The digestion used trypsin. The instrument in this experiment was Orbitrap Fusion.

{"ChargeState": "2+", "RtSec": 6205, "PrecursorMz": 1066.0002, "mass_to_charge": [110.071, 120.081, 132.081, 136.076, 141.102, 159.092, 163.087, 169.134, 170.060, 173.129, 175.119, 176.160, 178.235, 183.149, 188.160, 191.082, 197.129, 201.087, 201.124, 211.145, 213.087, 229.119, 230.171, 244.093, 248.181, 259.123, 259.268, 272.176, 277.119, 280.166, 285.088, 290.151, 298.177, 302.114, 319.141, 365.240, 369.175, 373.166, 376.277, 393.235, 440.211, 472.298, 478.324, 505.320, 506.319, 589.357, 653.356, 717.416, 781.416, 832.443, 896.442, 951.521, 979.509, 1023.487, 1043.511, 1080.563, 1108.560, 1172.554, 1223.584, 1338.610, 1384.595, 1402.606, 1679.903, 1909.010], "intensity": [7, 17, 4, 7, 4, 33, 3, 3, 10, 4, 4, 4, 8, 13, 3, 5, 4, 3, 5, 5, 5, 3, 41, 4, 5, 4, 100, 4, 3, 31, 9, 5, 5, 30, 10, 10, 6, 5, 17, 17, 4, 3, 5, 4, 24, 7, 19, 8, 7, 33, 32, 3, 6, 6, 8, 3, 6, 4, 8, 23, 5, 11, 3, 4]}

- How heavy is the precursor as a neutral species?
  First m/z − 1.00728, then × 2: 2129.986 Da.

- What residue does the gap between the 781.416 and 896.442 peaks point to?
  That is a gap of 115.026, so it matches aspartate (D) (residue mass 115.027).

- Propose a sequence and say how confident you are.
  - [TMT6plex]-YLM[Oxidation]QDFEDDPLSIWN (confident, 99%)

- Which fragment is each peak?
  319.141 [y2+], 393.235 [b1+], 506.319 [b2+], 653.356 [b3+], 781.416 [b4+], 896.442 [b5+], 1043.511 [b6+], 1172.554 [b7+], 1402.606 [b9+], 302.114 [y2-NH3+], 589.357 [b3-CH4SO+], 717.416 [b4-CH4SO+], 832.443 [b5-CH4SO+], 979.509 [b6-CH4SO+], 1108.560 [b7-CH4SO+], 1223.584 [b8-CH4SO+], 1338.610 [b9-CH4SO+], 1384.595 [b9-H2O+], 365.240 [a1+], 478.324 [a2+], 280.166 [internal PLS-H2O], 298.177 [internal PLS], 120.081 [immonium F], 136.076 [immonium Y], 159.092 [immonium W], 230.171 [cleaved tag]

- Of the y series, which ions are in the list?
  y2.

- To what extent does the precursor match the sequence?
  The deviation from the calculated m/z of 1065.9982 is +1.9 ppm.

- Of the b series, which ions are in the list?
  b1, b2, b3, b4, b5, b6, b7 and b9.